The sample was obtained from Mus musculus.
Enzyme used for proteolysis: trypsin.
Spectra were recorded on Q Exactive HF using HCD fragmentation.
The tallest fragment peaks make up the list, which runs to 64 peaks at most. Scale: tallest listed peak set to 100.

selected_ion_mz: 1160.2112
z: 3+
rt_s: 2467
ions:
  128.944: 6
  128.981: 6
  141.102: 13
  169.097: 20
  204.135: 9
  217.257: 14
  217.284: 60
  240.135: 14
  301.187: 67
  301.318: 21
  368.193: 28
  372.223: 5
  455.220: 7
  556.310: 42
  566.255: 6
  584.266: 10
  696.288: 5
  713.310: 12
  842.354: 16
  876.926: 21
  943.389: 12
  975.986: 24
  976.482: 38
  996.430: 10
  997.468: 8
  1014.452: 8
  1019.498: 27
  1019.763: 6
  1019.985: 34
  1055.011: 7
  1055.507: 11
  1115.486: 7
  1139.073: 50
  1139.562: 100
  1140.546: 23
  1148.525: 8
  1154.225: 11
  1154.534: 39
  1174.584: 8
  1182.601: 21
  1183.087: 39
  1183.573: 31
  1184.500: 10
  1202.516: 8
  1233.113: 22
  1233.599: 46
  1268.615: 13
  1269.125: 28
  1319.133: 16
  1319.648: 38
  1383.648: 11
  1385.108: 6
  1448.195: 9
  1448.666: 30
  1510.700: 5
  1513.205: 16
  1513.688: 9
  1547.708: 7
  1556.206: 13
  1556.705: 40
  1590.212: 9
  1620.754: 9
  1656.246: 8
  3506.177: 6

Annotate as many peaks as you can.
204.135 is y2, 301.187 is y3, 372.223 is y4, 556.310 is y6, 876.926 is y17++, 975.986 is y19++, 1019.498 is y20++, 1055.011 is y21++, 1139.073 is y23++, 1233.113 is y25++, 1268.615 is y26++, 1319.133 is y27++, 1383.648 is y28++, 1448.195 is y29++, 1556.206 is y31++, 169.097 is b2, 240.135 is b3, 368.193 is b4, 455.220 is b5, 584.266 is b6, 713.310 is b7, 842.354 is b8, 943.389 is b9, 1014.452 is b10, 1115.486 is b11, 1202.516 is b12, 1510.700 is b30++, 1547.708 is y31-NH3++, 566.255 is b6-H2O, 696.288 is b7-NH3, 996.430 is b10-H2O, 1184.500 is b12-H2O, 141.102 is a2, 1154.225 is precursor-H2O+++, 1154.534 is precursor-NH3+++, 976.482 is y19++ iso1, 1055.507 is y21++ iso1, 1269.125 is y26++ iso1, 1556.705 is y31++ iso1

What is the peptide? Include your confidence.
PAAQSEEETATSPAASPTPQSAERSPSQEPSAPGK (very high)

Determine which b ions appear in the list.
b2, b3, b4, b5, b6, b7, b8, b9, b10, b11, b12 and b30.

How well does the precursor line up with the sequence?
The deviation from the calculated m/z of 1160.2117 is -0.4 ppm.